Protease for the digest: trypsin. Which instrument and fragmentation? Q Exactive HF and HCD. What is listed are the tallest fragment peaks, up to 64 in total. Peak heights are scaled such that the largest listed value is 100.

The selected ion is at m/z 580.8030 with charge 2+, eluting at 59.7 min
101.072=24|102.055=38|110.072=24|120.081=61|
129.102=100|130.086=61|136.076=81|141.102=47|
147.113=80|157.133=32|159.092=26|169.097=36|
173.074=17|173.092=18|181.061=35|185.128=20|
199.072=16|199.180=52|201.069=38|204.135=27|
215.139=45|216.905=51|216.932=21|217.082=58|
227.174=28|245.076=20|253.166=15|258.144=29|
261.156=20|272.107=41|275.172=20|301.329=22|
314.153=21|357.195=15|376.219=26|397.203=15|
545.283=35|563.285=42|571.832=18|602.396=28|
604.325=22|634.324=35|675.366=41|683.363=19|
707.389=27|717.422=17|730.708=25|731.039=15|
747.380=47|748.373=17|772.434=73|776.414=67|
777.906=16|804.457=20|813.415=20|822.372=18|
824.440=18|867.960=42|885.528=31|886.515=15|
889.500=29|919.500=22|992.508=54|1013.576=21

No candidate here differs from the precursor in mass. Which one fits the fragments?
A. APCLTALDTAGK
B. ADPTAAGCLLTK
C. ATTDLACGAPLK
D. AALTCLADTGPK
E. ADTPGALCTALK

Candidate A. In terms of matched b and y ions, the counts are 12 for A, 2 for B, 4 for C, 2 for D and 2 for E.

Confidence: secure, 99%
Peak labels: 129.102 [y1-H2O], 130.086 [y1-NH3], 141.102 [a2], 147.113 [y1], 169.097 [b2], 204.135 [y2], 258.144 [y3-NH3], 272.107 [b3], 275.172 [y3], 314.153 [int. PCL], 376.219 [y4], 545.283 [y11++], 604.325 [y6], 675.366 [y7], 776.414 [y8], 889.500 [y9], 992.508 [y10]